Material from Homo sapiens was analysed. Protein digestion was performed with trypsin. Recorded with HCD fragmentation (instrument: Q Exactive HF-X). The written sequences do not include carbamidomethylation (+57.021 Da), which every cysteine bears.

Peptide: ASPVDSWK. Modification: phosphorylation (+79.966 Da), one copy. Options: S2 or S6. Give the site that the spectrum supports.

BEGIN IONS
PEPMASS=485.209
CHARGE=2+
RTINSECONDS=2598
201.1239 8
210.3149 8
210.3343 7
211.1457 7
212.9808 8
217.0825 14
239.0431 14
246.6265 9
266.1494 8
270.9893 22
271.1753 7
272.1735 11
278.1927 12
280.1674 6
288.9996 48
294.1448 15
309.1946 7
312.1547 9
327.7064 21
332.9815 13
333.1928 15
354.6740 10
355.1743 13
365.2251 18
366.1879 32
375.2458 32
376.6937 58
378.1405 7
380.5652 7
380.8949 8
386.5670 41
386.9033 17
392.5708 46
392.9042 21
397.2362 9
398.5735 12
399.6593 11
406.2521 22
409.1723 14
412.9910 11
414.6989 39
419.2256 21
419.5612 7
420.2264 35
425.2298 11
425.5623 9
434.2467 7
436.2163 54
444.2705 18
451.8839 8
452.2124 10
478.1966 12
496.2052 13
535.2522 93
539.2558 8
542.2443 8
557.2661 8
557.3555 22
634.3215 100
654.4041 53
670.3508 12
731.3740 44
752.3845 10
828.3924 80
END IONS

S2 bears the modification, and the peptide is AS[Phospho]PVDSWK. Compatible with y4 at 535.2522, y5 at 634.3215 and y6 at 731.3740: S2. Not compatible: S6.

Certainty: high
Marked peaks: y5 634.3215, y4 535.2522, prec-H3PO4++ 436.2163, y6 731.3740, y3 420.2264, y6++ 366.1879, y2 333.1928, b2 239.0431, b5-H3PO4 452.2124, internal-PVD 312.1547